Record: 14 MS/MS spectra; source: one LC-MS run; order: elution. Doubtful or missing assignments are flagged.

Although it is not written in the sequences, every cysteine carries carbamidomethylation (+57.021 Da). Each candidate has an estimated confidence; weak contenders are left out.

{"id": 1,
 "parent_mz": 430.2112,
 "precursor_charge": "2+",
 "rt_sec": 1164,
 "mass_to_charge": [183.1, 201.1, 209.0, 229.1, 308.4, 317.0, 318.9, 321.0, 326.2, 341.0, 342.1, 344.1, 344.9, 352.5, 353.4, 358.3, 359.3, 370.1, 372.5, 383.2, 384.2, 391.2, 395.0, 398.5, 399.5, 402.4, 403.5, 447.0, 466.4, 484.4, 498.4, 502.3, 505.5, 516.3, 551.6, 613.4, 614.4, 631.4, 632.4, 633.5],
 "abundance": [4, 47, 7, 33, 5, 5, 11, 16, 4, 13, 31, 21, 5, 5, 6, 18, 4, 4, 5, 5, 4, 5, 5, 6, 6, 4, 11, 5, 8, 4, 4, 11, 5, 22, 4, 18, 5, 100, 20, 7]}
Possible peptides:
- DLDGTPNK 0.99
PTMs: none; Theoretical neutral mass: 858.4083 Da; Precursor mass error: -0.5 ppm; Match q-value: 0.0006
Peak annotations:
358.3  y3
516.3  y5
631.4  y6
229.1  b2
344.1  b3
502.3  b5
498.4  y5-H2O
613.4  y6-H2O
326.2  b3-H2O
383.2  b4-H2O
201.1  a2
359.3  y3 iso1
632.4  y6 iso1

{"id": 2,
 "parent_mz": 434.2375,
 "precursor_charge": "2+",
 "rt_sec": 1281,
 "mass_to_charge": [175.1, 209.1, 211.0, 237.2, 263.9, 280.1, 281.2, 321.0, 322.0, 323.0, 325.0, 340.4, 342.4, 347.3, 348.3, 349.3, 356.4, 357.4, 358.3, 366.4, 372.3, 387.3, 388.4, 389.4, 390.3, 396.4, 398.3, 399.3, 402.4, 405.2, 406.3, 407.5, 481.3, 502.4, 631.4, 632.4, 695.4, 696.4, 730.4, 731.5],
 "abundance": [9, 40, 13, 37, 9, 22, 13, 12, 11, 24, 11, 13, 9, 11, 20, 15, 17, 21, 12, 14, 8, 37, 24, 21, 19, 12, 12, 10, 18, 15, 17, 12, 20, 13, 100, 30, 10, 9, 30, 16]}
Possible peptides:
- HVEDIVR 0.98
PTMs: none; Theoretical neutral mass: 866.4610 Da; Precursor mass error: -0.7 ppm; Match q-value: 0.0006
Peak annotations:
175.1  y1
387.3  y3
502.4  y4
631.4  y5
730.4  y6
237.2  b2
481.3  b4
348.3  b3-H2O
209.1  a2
632.4  y5 iso1
731.5  y6 iso1

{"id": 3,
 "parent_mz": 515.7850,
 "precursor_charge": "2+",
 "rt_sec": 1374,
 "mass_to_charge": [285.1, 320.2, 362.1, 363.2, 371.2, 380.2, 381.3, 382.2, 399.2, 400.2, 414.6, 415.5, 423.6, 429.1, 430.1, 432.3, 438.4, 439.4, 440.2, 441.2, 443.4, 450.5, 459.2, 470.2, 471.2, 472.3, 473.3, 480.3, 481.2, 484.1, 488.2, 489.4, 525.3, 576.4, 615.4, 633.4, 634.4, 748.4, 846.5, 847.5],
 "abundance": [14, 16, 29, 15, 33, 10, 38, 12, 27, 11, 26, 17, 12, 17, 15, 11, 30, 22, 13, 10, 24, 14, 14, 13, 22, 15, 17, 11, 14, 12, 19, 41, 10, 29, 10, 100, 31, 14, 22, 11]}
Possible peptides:
- IAATNSGLQR 0.99
PTMs: none; Theoretical neutral mass: 1029.5567 Da; Precursor mass error: -1.2 ppm; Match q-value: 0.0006
Peak annotations:
473.3  y4
846.5  y8
459.2  y9^2+
471.2  b5
615.4  b7
285.1  y2-H2O
399.2  y3-NH3
847.5  y8 iso1

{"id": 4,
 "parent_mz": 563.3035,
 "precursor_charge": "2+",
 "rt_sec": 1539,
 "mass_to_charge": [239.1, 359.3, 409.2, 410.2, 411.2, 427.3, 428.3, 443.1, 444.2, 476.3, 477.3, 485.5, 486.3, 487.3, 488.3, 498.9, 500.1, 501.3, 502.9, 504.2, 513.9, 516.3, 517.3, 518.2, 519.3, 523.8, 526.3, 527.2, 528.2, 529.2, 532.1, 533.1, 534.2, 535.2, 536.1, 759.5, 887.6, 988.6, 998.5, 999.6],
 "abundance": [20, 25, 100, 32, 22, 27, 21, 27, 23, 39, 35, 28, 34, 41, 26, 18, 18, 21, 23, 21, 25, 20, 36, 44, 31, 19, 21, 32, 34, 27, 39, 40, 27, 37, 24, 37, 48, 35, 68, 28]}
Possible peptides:
- HTQSALEAIR 0.99
PTMs: none; Theoretical neutral mass: 1124.5938 Da; Precursor mass error: -1.2 ppm; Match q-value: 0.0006
Peak annotations:
359.3  y3
759.5  y7
887.6  y8
988.6  y9
239.1  b2
476.3  b9^2+

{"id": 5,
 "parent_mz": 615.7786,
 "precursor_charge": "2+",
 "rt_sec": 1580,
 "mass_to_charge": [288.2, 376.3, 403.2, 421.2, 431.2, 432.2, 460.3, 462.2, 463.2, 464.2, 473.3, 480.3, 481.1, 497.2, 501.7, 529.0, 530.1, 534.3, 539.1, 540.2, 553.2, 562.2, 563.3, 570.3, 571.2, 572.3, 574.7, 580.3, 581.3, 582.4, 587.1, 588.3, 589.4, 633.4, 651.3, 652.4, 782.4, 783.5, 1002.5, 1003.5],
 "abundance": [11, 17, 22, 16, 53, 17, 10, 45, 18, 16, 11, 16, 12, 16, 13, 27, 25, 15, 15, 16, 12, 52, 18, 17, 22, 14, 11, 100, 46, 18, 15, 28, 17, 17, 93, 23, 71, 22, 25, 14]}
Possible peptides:
- EVGYMAGM(ox)TQK 0.99
PTMs: oxidation on M8; Theoretical neutral mass: 1229.5420 Da; Precursor mass error: +0.5 ppm; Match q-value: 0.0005
Peak annotations:
376.3  y3
580.3  y5
651.3  y6
782.4  y7
473.3  y8^2+
1002.5  y9
431.2  b4-H2O
562.2  b5-H2O
421.2  a4
633.4  b6-H2O or y6-H2O
432.2  b4-H2O iso1
581.3  y5 iso1
652.4  y6 iso1
783.5  y7 iso1
1003.5  y9 iso1

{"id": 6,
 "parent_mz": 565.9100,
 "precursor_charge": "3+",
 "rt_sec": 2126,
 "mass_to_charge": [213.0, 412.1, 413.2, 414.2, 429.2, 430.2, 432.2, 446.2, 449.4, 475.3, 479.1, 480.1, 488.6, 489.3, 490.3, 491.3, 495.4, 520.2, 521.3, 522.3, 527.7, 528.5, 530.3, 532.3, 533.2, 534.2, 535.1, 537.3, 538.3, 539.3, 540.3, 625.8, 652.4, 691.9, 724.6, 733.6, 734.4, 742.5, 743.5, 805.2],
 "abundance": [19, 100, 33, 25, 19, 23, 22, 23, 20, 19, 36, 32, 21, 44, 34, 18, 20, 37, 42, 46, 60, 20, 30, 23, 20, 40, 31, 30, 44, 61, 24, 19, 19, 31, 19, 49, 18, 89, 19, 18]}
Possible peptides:
- DPTDEHSDFLTM(ox)GSK 0.90
PTMs: oxidation on M12; Theoretical neutral mass: 1694.7094 Da; Precursor mass error: -0.7 ppm; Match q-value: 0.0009
Peak annotations:
539.3  y5
652.4  y6
691.9  y12^2+
742.5  y13^2+
495.4  y13^3+
527.7  y14^3+
213.0  b2
429.2  b4
449.4  b8^2+
530.3  a5
540.3  y5 iso1

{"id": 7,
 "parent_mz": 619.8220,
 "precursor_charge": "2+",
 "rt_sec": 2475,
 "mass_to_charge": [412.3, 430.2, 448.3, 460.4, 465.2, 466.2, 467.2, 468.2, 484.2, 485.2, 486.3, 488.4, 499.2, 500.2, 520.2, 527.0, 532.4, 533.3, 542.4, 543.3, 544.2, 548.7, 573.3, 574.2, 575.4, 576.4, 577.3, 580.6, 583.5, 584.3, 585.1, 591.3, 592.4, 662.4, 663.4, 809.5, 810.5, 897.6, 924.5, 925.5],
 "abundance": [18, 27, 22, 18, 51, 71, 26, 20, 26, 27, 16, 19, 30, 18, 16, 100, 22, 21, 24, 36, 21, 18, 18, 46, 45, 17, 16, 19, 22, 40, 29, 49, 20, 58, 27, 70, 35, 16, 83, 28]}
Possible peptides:
- ADKDFSSLLSR 0.99
PTMs: none; Theoretical neutral mass: 1237.6303 Da; Precursor mass error: -0.7 ppm; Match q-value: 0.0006
Peak annotations:
488.4  y4
575.4  y5
662.4  y6
809.5  y7
924.5  y8
527.0  y9^2+
584.3  y10^2+
430.2  b4
412.3  b4-H2O
576.4  y5 iso1
663.4  y6 iso1
810.5  y7 iso1
925.5  y8 iso1

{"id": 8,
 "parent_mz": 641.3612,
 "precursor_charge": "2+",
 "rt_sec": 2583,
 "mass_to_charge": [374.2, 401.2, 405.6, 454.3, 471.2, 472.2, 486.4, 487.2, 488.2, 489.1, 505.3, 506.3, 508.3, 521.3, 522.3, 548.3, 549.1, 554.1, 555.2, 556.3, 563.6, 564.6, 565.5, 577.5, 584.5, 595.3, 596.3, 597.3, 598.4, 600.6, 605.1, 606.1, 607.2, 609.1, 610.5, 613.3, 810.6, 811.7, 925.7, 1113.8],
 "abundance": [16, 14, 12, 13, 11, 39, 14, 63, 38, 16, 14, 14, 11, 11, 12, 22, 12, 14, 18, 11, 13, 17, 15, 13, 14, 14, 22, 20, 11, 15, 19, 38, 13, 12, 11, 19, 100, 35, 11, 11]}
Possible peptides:
- APTSDPILLQAR 0.99
PTMs: none; Theoretical neutral mass: 1280.7089 Da; Precursor mass error: -0.8 ppm; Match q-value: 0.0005
Peak annotations:
374.2  y3
487.2  y4
810.6  y7
925.7  y8
1113.8  y10
606.1  y11^2+
472.2  b5
454.3  b5-H2O or y8-H2O^2+
811.7  y7 iso1

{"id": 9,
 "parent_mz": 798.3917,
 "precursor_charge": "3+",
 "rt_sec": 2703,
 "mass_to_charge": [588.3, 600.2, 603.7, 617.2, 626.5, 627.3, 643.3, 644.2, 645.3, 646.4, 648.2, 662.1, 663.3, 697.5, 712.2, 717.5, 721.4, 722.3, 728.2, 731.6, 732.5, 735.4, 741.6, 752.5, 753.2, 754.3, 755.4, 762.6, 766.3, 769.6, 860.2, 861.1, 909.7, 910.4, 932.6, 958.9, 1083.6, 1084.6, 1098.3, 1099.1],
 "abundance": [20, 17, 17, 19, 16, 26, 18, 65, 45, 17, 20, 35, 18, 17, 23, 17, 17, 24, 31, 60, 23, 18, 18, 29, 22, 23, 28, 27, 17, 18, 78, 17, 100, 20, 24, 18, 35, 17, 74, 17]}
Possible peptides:
- VVYDVVTRPPNYENELNDEK 0.90
PTMs: none; Theoretical neutral mass: 2392.1547 Da; Precursor mass error: -0.6 ppm; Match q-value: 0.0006
Peak annotations:
731.6  y12^2+
860.2  y14^2+
909.7  y15^2+
958.9  y16^2+
1098.3  y18^2+
932.6  b8

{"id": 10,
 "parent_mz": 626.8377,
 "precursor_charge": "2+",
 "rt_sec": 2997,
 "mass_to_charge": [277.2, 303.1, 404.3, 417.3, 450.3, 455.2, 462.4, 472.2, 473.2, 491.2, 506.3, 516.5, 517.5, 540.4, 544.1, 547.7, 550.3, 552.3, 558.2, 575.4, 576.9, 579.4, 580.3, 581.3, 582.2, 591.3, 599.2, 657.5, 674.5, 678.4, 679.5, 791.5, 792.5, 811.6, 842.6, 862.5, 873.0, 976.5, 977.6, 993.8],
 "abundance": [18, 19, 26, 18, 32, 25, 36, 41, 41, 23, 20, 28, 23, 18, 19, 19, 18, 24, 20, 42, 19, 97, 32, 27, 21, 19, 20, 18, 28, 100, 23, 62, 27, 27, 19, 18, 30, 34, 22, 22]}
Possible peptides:
- IYNALVEFQR 0.99
PTMs: none; Theoretical neutral mass: 1251.6612 Da; Precursor mass error: -0.3 ppm; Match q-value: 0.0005
Peak annotations:
303.1  y2
450.3  y3
579.4  y4
678.4  y5
791.5  y6
862.5  y7
976.5  y8
277.2  b2
462.4  b4
575.4  b5
674.5  b6
580.3  y4 iso1
679.5  y5 iso1
792.5  y6 iso1
977.6  y8 iso1

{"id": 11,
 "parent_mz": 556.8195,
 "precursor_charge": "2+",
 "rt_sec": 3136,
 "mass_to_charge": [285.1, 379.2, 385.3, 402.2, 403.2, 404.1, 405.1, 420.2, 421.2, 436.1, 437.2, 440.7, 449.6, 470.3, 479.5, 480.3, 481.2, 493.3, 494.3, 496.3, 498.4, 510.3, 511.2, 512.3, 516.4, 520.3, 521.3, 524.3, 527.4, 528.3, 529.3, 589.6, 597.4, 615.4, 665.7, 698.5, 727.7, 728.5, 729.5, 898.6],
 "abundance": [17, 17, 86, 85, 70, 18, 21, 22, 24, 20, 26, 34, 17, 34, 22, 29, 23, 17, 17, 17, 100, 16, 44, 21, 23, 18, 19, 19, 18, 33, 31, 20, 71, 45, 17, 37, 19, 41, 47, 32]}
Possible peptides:
- DVAETVLPLR 0.99
PTMs: none; Theoretical neutral mass: 1111.6237 Da; Precursor mass error: +0.6 ppm; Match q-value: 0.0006
Peak annotations:
385.3  y3
498.4  y4
597.4  y5
698.5  y6
898.6  y8
516.4  b5
615.4  b6
728.5  b7
480.3  y4-H2O

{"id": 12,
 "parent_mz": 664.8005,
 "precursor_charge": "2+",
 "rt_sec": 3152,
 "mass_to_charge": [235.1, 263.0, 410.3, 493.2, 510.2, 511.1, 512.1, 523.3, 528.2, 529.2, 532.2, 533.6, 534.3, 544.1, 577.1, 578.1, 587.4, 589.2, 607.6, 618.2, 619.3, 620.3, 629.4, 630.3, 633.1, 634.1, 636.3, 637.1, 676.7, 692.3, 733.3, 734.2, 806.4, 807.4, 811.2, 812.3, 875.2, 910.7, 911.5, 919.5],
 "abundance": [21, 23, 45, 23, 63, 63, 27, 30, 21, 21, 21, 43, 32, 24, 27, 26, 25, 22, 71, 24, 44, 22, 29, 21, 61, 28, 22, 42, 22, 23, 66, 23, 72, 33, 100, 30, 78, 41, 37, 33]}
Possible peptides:
- DFFINCEVER 0.99
PTMs: only the fixed ones; Theoretical neutral mass: 1327.5867 Da; Precursor mass error: -0.2 ppm; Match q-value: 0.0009
Peak annotations:
532.2  y4
692.3  y5
806.4  y6
919.5  y7
607.6  y9^2+
263.0  b2
410.3  b3
523.3  b4
619.3  b5-H2O
235.1  a2
807.4  y6 iso1

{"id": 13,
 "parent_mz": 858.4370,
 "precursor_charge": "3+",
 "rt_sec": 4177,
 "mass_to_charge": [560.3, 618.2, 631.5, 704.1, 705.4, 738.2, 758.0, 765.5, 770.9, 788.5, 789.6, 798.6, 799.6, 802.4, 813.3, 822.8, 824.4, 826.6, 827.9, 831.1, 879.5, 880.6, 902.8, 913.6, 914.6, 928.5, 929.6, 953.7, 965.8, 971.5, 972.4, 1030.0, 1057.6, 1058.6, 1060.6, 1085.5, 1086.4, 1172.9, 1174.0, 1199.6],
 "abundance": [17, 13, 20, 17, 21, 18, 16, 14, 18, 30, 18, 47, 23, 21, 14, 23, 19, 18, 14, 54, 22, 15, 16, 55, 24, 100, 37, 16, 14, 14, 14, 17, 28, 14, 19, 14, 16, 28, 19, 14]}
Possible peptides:
- LVGEEGSGLELDAENFDPAILGTVK 0.60
Peak annotations:
798.6  y8
913.6  y9
1060.6  y10
971.5  b10
1199.6  b12
831.1  b16^2+
1085.5  b21^2+
824.4  b9-H2O
879.5  b17-H2O^2+
799.6  y8 iso1
914.6  y9 iso1

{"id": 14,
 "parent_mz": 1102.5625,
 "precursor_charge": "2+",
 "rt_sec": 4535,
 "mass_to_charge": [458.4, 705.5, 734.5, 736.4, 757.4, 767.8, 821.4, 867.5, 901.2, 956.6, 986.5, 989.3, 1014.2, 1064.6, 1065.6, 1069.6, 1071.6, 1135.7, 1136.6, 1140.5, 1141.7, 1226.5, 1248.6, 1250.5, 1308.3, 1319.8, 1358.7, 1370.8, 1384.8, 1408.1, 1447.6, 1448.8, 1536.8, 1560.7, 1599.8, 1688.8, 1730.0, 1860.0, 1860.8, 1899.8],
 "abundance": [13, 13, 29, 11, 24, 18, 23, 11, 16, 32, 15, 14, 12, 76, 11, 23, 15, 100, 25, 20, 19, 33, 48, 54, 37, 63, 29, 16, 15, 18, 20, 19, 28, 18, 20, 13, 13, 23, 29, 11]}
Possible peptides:
- DVTAEQLQALANESEFLGLR 0.99
PTMs: none; Theoretical neutral mass: 2203.1121 Da; Precursor mass error: -0.7 ppm; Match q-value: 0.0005
Peak annotations:
458.4  y4
734.5  y6
821.4  y7
1064.6  y9
1135.7  y10
1248.6  y11
1319.8  y12
1688.8  y15
757.4  b7
956.6  b9
1069.6  b10
1140.5  b11
1599.8  b15
1860.0  b17
867.5  b8-H2O
1065.6  y9 iso1
1136.6  y10 iso1
1860.8  b17 iso1

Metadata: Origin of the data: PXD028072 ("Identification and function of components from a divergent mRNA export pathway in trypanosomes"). This one is from Trypanosoma cruzi Dm28c. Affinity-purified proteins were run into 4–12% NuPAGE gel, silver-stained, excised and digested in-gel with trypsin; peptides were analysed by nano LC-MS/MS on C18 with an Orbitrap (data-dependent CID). The sample: strain: Dm28c; genotype: wild type. Digested with trypsin. Mass spectrometer used: LTQ Orbitrap XL ETD. The fragment scans are low resolution (about ±0.5 m/z).